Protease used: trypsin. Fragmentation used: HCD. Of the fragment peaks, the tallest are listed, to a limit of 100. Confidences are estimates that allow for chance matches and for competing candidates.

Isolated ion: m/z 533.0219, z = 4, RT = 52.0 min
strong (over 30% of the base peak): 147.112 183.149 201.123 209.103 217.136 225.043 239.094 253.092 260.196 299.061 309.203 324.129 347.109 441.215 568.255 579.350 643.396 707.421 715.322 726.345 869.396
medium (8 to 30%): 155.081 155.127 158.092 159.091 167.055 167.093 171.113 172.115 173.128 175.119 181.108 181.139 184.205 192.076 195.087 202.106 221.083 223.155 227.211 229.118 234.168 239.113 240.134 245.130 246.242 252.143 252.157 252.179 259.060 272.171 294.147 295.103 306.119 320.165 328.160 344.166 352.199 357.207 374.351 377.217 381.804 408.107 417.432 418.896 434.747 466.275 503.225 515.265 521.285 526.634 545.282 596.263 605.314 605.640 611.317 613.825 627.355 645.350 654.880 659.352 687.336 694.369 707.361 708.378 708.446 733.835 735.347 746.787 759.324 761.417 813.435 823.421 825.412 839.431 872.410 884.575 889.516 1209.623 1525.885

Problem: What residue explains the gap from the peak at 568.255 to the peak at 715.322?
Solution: The two peaks differ by 147.067; this matches phenylalanine (F), residue mass 147.068.

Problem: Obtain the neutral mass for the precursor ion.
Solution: Subtract 1.00728 from the m/z and multiply the result by 4: 2128.058 Da.

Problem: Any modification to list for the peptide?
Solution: Yes, as follows: oxidation on M18.

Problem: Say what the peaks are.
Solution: 147.112 = y1; 217.136 = a2; 245.130 = b2; 294.147 = y2; 324.129 = internal-AHD; 377.217 = y3-CH4SO; 441.215 = y3; 568.255 = b5; 605.314 = y16(3+); 611.317 = y5; 627.355 = y12-CH4SO(2+); 659.352 = y12(2+); 715.322 = b6; 726.345 = y6; 761.417 = y7-CH4SO; 825.412 = y7; 869.396 = b8; 889.516 = y8-CH4SO

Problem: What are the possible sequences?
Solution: MIAHDFPGIGHKVDAVFM[Oxidation]K
Confidence in the match: firm, 99%
Close rivals: -